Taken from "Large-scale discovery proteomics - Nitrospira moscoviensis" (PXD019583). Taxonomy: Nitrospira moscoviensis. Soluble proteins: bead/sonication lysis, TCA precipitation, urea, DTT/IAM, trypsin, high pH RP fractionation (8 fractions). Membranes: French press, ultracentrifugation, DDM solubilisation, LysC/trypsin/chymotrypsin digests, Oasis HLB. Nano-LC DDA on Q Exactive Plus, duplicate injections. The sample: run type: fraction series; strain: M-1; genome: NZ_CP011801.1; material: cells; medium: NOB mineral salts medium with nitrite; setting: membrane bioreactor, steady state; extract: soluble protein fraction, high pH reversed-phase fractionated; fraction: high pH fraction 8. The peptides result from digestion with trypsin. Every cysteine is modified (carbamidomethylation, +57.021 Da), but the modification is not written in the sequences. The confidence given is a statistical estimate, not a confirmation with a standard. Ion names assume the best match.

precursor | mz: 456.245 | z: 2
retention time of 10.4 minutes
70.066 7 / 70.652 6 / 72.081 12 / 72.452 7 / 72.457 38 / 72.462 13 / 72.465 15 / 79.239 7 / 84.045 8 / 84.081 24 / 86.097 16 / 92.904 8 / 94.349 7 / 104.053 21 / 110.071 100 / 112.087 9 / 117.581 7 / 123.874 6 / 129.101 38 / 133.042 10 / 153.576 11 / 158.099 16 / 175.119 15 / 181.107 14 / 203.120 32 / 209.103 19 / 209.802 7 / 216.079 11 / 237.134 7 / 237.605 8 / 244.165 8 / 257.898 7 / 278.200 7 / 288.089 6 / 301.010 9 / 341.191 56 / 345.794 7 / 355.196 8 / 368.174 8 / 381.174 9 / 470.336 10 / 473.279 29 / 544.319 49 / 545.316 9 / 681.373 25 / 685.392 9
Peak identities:
- y1, 175.119
- y4, 473.279
- y5, 544.319
- y6, 681.373
- y6 2+, 341.191
- b3, 368.174
- a2, 203.120
- int(HA-CO), 181.107
- int(HA), 209.103
- int(VH), 237.134
- imm. V, 72.081
- imm. Q-NH3, 84.045
- imm. L/I, 86.097
- imm. M, 104.053
- imm. H, 110.071
- imm. R-NH3, 112.087
Proposed peptides: {"MVHALQGR": "almost certain"}
PTMs: none
Elemental formula: C38H66N14O10S
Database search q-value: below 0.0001
Protein match: Trehalose synthase (treT, A0A0K2GH21)
Location: 80-87
Taxon: Nitrospira moscoviensis
Neutral mass: 910.475 Da